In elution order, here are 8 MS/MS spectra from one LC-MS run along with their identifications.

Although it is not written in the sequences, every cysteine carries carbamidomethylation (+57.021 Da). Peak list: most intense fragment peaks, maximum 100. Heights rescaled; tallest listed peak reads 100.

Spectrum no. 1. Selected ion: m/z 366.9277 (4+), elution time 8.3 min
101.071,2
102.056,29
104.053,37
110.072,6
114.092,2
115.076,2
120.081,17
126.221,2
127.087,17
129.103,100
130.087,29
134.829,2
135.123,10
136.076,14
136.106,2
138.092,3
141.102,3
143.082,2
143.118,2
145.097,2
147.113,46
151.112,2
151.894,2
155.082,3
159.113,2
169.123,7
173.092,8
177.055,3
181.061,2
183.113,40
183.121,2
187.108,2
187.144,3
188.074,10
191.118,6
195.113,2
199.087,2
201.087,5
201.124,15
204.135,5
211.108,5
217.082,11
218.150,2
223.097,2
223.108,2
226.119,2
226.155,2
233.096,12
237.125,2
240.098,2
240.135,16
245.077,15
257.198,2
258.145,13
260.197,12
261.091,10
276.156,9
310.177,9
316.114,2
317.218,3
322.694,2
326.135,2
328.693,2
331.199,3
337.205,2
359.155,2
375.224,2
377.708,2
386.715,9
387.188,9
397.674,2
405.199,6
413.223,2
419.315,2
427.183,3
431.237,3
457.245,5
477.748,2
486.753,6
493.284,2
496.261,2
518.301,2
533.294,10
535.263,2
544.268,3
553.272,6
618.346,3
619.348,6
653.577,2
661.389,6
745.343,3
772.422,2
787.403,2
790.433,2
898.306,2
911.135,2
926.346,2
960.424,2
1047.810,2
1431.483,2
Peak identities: y1 +K = 147.113; y2 +E = 276.156; y3 +E = 405.199; y4 +K = 533.294; y5 +K = 661.389; y5(2+) = 331.199; y6 +E = 790.433; y7(2+) +A = 431.237; y9(2+) +DE = 553.272; b2 +ME = 261.091; y1-18 = 129.103; y1-17 = 130.087; y2-18 = 258.145; y3-18 = 387.188; y6-18 = 772.422; y6-18(2+) = 386.715; y8-18(2+) = 486.753; y9-18(2+) = 544.268; a2 = 233.096; internal DEA = 316.114; imm(E) = 102.056; imm(M) = 104.053
Sequence: MEVDEAEKKEEK (high, 99%)
Chemical formula: C60H101N15O25S
Bonds covered: 9 of 11
Protein: 26S proteasome non-ATPase regulatory subunit 1 (Psmd1, Q3TXS7)
Protein's organism: Mus musculus

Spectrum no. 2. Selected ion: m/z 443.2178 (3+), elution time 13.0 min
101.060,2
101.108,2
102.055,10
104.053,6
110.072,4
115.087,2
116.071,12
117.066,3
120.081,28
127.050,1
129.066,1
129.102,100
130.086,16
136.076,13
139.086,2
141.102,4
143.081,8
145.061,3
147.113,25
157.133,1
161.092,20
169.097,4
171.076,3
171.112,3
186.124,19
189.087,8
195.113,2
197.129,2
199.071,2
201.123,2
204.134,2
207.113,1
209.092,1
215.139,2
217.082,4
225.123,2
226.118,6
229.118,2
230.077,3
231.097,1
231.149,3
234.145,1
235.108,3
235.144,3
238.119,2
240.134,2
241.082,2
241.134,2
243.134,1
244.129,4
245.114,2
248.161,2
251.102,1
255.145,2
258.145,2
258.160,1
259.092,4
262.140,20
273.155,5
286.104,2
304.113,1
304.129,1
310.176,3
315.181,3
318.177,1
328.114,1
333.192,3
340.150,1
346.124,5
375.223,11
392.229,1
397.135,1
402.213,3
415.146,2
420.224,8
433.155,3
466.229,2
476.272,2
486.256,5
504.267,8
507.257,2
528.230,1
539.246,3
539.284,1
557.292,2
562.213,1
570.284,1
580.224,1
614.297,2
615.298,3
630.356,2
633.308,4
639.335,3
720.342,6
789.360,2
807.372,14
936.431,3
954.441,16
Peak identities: y1 +K = 147.113; y2 +D = 262.140; y3 +L = 375.223; y4 +E = 504.267; y5 +E = 633.308; y6 +S = 720.342; y7 +S = 807.372; y8 +F = 954.441; y10(2+) +GK = 570.284; b2 +TS = 189.087; y1-18 = 129.102; y1-17 = 130.086; y2-18 = 244.129; y2-17 = 245.114; y4-18 = 486.256; y5-18 = 615.298; y7-18 = 789.360; y8-18 = 936.431; b2-18 = 171.076; a2 = 161.092; internal SGK-18 = 255.145; internal SGK = 273.155; internal SSE-18 = 286.104; internal SSE = 304.113; internal SEE-18 = 328.114; internal GKF = 333.192; internal SEE = 346.124; internal SGKF = 420.224; internal SSEE = 433.155; imm(K) = 101.108; imm(E) = 102.055; imm(F) = 120.081
Sequence: TSGKFSSEELDK (high, 99%)
Chemical formula: C56H90N14O23
Bonds covered: 9 of 11
Protein: Alpha-2-macroglobulin receptor-associated protein (Lrpap1, P55302)
Protein's organism: Mus musculus

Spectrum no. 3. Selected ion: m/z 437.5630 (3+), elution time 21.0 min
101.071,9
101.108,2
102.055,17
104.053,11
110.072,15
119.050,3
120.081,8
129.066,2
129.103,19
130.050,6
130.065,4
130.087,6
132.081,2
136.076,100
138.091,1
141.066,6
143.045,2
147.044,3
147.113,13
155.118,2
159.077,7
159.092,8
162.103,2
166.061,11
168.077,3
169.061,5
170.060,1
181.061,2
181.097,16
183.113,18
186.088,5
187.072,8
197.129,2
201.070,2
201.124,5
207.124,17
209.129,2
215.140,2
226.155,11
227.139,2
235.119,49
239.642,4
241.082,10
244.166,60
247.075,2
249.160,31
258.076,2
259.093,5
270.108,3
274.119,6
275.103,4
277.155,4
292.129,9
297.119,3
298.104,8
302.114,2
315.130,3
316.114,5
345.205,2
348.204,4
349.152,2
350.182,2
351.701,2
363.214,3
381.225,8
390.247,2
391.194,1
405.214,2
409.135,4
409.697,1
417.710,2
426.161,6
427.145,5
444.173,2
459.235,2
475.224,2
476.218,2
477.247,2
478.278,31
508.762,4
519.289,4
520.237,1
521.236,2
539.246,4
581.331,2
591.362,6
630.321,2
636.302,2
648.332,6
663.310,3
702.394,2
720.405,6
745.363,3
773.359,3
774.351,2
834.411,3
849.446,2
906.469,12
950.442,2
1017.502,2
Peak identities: y1 +K = 147.113; y2 +P = 244.166; y3 +H = 381.225; y4 +P = 478.278; y4(2+) = 239.642; y5 +L = 591.362; y6 +E = 720.405; y7 +E = 849.446; y8 +G = 906.469; b2 +IY = 277.155; b3 +Q = 405.214; y1-18 = 129.103; y1-17 = 130.087; y2-18 = 226.155; y2-17 = 227.139; y3-18 = 363.214; y6-18 = 702.394; y6-18(2+) = 351.701; y9-17 = 1017.502; y9-18(2+) = 508.762; a2 = 249.160; internal GE-28 = 159.077; internal GE-18 = 169.061; internal QG = 186.088; internal GE = 187.072; internal PH-28 = 207.124; internal PH = 235.119; internal EE-18 = 241.082; internal EE = 259.093; internal YQ = 292.129; internal QGE-18 = 297.119; internal GEE-18 = 298.104; internal QGE = 315.130; internal GEE = 316.114; internal LPH = 348.204; internal YQG = 349.152; internal QGEE = 444.173; internal ELPH = 477.247; imm(Q) = 101.071; imm(K) = 101.108; imm(E) = 102.055; imm(H) = 110.072; imm(Y) = 136.076
Sequence: IYQGEELPHPK (high, 99%)
Chemical formula: C60H91N15O18
Bonds covered: 9 of 10

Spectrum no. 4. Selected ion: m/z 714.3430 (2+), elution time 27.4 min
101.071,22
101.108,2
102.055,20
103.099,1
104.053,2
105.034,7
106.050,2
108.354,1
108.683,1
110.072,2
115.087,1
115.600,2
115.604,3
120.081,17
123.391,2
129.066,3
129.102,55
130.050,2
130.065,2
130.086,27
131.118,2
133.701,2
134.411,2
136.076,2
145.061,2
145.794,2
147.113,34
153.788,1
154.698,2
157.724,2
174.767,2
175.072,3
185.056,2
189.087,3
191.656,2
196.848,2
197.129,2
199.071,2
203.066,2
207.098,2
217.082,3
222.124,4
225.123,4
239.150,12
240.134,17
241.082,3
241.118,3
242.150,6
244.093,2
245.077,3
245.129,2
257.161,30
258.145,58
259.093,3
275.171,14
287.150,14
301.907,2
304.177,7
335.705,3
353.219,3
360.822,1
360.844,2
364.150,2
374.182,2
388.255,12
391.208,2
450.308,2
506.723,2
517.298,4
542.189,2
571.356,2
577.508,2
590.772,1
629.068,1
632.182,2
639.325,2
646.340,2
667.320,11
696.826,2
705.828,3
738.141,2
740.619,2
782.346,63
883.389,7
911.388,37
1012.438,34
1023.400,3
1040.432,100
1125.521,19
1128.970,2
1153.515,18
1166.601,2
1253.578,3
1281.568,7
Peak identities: y1 +K = 147.113; y2 +Q = 275.171; y3 +I = 388.255; y4 +E = 517.298; y5 +E = 646.340; b2 +FR = 304.177; b3 +S = 391.208; b5 +FE = 667.320; b6 +D = 782.346; b7 +E = 911.388; b8 +E = 1040.432; b9 +I = 1153.515; b10 +Q = 1281.568; y1-18 = 129.102; y1-17 = 130.086; y2-18 = 257.161; y2-17 = 258.145; b2-17 = 287.150; b3-17 = 374.182; b8-17 = 1023.400; a5 = 639.325; a7 = 883.389; a8 = 1012.438; a9 = 1125.521; a10 = 1253.578; p-17(2+) = 705.828; internal ED-28 = 217.082; internal EE-18 = 241.082; internal IQ = 242.150; internal ED = 245.077; internal EE = 259.093; internal SFE = 364.150; imm(Q) = 101.071; imm(K) = 101.108; imm(E) = 102.055; imm(F) = 120.081
Sequence: FRSFEDEEIQK (high, 99%)
Chemical formula: C63H94N16O22
Bonds covered: 8 of 10
Protein: A-kinase anchor protein 8 (Akap8, Q9DBR0)
Protein's organism: Mus musculus

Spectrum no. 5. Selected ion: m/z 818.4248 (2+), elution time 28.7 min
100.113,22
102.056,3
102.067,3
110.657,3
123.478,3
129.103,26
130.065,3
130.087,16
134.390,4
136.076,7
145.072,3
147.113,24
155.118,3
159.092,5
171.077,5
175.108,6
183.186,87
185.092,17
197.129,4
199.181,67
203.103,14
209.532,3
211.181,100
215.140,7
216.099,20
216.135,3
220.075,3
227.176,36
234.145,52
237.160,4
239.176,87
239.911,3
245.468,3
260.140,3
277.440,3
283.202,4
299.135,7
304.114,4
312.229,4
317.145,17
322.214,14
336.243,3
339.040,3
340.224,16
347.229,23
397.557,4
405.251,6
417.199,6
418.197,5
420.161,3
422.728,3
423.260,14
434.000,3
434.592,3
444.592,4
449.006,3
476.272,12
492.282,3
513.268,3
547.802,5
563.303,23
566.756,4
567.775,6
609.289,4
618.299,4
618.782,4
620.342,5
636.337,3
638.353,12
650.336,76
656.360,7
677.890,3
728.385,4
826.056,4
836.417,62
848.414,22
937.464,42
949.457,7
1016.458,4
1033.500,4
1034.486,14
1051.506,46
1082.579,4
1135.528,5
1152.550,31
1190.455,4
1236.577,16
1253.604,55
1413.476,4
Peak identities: y1 +K = 147.113; y3 +SI = 347.229; y4 +E = 476.272; y5 +S = 563.303; y6 +S = 650.336; y7 +W = 836.417; y1-18 = 129.103; y1-17 = 130.087; y10-17(2+) = 567.775; imm(E) = 102.056; imm(W) = 159.092
Sequence: VSIANMLAWSSESIK (fairly high, 85%); or anything else (very low, 15%)
Chemical formula: C72H118N18O23S
Bonds covered: 6 of 14
Protein: Rho GTPase-activating protein 39 (Arhgap39, P59281)
Protein's organism: Mus musculus

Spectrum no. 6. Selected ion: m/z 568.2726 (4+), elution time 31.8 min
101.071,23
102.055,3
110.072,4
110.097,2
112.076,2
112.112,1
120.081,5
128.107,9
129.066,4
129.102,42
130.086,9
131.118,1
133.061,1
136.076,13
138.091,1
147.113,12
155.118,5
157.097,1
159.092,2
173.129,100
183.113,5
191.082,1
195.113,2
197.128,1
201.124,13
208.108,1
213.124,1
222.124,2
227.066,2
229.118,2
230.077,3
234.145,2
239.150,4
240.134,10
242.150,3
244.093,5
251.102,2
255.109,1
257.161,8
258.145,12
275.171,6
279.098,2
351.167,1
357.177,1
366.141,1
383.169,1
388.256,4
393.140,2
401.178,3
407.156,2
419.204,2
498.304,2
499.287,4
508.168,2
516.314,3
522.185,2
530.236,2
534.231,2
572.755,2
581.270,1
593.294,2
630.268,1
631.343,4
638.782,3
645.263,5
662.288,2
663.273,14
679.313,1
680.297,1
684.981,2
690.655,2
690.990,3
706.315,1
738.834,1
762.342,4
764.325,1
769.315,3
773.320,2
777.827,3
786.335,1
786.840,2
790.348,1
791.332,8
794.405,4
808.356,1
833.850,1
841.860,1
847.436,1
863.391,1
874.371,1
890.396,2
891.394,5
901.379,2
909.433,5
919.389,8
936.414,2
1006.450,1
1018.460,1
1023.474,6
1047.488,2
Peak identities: y1 +K = 147.113; y2 +Q = 275.171; y2(2+) = 138.091; y3 +L = 388.256; y4 +Q = 516.314; y5 +D = 631.343; y6 +Y = 794.405; y7 +D = 909.433; y8 +N = 1023.474; y16(3+) = 690.655; b2 +TV = 201.124; b7 = 863.391; b12(2+) = 738.834; y1-18 = 129.102; y1-17 = 130.086; y2-18 = 257.161; y2-17 = 258.145; y4-18 = 498.304; y4-17 = 499.287; y8-17 = 1006.450; b2-18 = 183.113; a2 = 173.129; internal VE = 229.118; internal ND = 230.077; internal QL = 242.150; internal DQ = 244.093; internal DY-28 = 251.102; internal DY = 279.098; internal DQL = 357.177; internal EDR-18 = 383.169; internal NDY = 393.140; internal EDR = 401.178; internal YDQ = 407.156; internal DRF = 419.204; internal NDYD = 508.168; internal DYDQ = 522.185; internal DRFD = 534.231; imm(Q) = 101.071; imm(E) = 102.055; imm(F) = 120.081; imm(Y) = 136.076; y16(3+) M+1 = 690.990
Sequence: TVEDRFDQQKNDYDQLQK (high, 99%)
Chemical formula: C96H148N28O36
Bonds covered: 10 of 17
Protein: Desmoplakin (Dsp, E9Q557)
Protein's organism: Mus musculus

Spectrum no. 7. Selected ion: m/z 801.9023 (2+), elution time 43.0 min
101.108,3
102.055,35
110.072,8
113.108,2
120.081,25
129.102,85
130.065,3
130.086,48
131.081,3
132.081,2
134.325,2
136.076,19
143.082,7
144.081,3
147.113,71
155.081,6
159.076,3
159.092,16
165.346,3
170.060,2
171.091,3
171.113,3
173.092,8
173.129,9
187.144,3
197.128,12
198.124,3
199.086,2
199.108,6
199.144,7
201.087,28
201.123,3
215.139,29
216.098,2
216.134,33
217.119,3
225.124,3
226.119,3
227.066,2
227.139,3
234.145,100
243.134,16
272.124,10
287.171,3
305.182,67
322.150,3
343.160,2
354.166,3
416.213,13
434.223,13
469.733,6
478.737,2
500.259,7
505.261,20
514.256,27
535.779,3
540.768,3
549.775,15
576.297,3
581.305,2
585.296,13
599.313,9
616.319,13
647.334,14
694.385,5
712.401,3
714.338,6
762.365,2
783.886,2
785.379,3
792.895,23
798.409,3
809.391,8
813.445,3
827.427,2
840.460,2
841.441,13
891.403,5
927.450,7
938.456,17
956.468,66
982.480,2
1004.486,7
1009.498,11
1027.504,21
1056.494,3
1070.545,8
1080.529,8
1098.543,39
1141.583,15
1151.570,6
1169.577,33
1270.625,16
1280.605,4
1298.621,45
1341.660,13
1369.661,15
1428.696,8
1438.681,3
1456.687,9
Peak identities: y1 +K = 147.113; y2 +S = 234.145; y3 +A = 305.182; y4 +E = 434.223; y5 +A = 505.261; y6 +A = 576.297; y7 +A = 647.334; y8 +D = 762.365; y9 +E = 891.403; y10 +L = 1004.486; y12(2+) +AR = 616.319; b2 +EL = 243.134; b5 +EAR = 599.313; b6 +L = 712.401; b7 +E = 841.441; b8 +D = 956.468; b8(2+) = 478.737; b9 +A = 1027.504; b9(2+) = 514.256; b10 +A = 1098.543; b10(2+) = 549.775; b11 +A = 1169.577; b11(2+) = 585.296; b12 +E = 1298.621; b13 +A = 1369.661; b14 +S = 1456.687; y1-18 = 129.102; y1-17 = 130.086; y2-18 = 216.134; y2-17 = 217.119; y3-18 = 287.171; y4-18 = 416.213; b2-18 = 225.124; b3-18 = 354.166; b5-18 = 581.305; b6-18 = 694.385; b8-18 = 938.456; b8-18(2+) = 469.733; b9-18 = 1009.498; b10-18 = 1080.529; b10-18(2+) = 540.768; b11-18 = 1151.570; b12-18 = 1280.605; b14-18 = 1438.681; a1 = 102.055; a2 = 215.139; a7 = 813.445; a10 = 1070.545; a11 = 1141.583; a12 = 1270.625; a13 = 1341.660; a14 = 1428.696; p-18(2+) = 792.895; internal AS-28 = 131.081; internal AA = 143.082; internal AS = 159.076; internal EA-28 = 173.092; internal EA = 201.087; internal AAE = 272.124; internal AAAE = 343.160; imm(K) = 101.108
Sequence: ELEARLEDAAAEASK (high, 99%)
Chemical formula: C66H111N19O27
Bonds covered: 12 of 14
Protein: Serine/threonine-protein kinase MRCK beta (Cdc42bpb, Q7TT50)
Protein's organism: Mus musculus

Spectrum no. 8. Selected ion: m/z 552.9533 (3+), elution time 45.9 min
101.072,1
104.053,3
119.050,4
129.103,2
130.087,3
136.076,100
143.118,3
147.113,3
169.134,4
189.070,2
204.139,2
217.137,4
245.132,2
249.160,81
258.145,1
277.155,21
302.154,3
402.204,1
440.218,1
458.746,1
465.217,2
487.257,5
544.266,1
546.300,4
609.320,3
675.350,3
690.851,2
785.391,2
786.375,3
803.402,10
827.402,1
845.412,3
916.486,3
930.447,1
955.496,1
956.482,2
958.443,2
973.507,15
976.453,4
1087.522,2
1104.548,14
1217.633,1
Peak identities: y1 +K = 147.113; y4 +RNE = 546.300; y6 +QE = 803.402; y6(2+) = 402.204; y7 +I = 916.486; y7(2+) = 458.746; y8 +G = 973.507; y8(2+) = 487.257; y9 +M = 1104.548; y10 +I = 1217.633; y10(2+) = 609.320; y11(2+) +Y = 690.851; b2 +YI = 277.155; b3 +Y = 440.218; y1-18 = 129.103; y1-17 = 130.087; y2-18 = 258.145; y6-18 = 785.391; y6-17 = 786.375; y8-18 = 955.496; y8-17 = 956.482; y9-17 = 1087.522; y9-17(2+) = 544.266; a2 = 249.160; internal MG = 189.070; internal IM-28 = 217.137; internal IM = 245.132; internal IMG = 302.154; internal YIMG = 465.217; imm(Q) = 101.072; imm(M) = 104.053; imm(Y) = 136.076
Sequence: YIYIMGIQERNEK (high, 99%)
Chemical formula: C74H117N19O22S
Bonds covered: 8 of 12
Protein: NAD-dependent malic enzyme, mitochondrial (Me2, Q99KE1)
Protein's organism: Mus musculus

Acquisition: organism=Mus musculus. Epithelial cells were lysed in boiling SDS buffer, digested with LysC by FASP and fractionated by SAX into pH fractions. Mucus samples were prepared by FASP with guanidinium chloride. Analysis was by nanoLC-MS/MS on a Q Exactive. Sample details: fraction: SAX fraction pH 3. Fragmentation was carried out by HCD.